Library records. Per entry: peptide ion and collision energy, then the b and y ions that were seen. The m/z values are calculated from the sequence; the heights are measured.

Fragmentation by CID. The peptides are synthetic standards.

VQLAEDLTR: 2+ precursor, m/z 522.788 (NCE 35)
175.12 1 y1
228.13 54 b2
252.64 1 y4(2+)
276.17 5 y2
317.16 1 y5(2+)
341.22 25 b3
352.68 1 y6(2+)
389.25 4 y3
409.22 1 y7(2+)
412.26 8 b4
473.25 11 y8(2+)
504.28 10 y4
541.30 3 b5
633.32 23 y5
656.33 2 b6
704.36 63 y6
769.41 3 b7
817.44 100 y7
870.46 2 b8
945.50 1 y8

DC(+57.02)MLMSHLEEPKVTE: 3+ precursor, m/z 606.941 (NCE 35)
249.11 2 y2
276.06 14 b2
287.17 1 y5(2+)
348.18 2 y3
407.11 8 b3
416.21 1 y7(2+)
438.16 2 b7(2+)
472.75 2 y8(2+)
476.27 7 y4
520.19 9 b4
541.28 11 y9(2+)
559.23 9 b9(2+)
573.32 12 y5
584.80 17 y10(2+)
623.75 7 b10(2+)
650.32 35 y11(2+)
651.23 7 b5
672.28 3 b11(2+)
702.37 7 y6
706.86 55 y12(2+)
736.32 2 b12(2+)
738.26 3 b6
772.38 100 y13(2+)
785.86 6 b13(2+)
831.41 4 y7
836.38 23 b14(2+)
852.39 2 y14(2+)
875.32 2 b7
944.49 1 y8
988.40 1 b8
1081.55 1 y9
1117.45 1 b9
1168.58 1 y10
1246.49 1 b10
1299.62 1 y11
1343.54 1 b11
1543.75 1 y13

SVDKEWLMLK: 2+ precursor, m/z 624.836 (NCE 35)
187.11 4 b2
260.20 14 y2
280.14 1 b5(2+)
302.13 6 b3
373.18 4 b6(2+)
391.24 21 y3
430.23 6 b4
474.27 34 y7(2+)
495.24 3 b8(2+)
504.32 16 y4
531.79 100 y8(2+)
551.78 1 b9(2+)
559.27 22 b5
581.32 12 y9(2+)
690.40 49 y5
745.35 9 b6
819.44 70 y6
858.44 26 b7
947.54 24 y7
989.48 32 b8
1062.57 54 y8
1102.56 29 b9

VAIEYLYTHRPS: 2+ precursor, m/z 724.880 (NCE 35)
203.10 1 y2
284.20 3 b3
359.20 15 y3
380.69 1 y6(2+)
413.24 6 b4
437.23 2 y7(2+)
496.26 30 y4
518.76 16 y8(2+)
576.30 15 b5
583.29 17 y9(2+)
597.31 55 y5
623.83 100 b10(2+)
639.83 33 y10(2+)
672.36 5 b11(2+)
675.35 19 y11(2+)
689.39 13 b6
760.37 93 y6
852.45 6 b7
873.46 58 y7
953.50 2 b8
1036.52 50 y8
1090.56 9 b9
1165.56 23 y9
1246.66 29 b10
1278.65 4 y10
1349.68 1 y11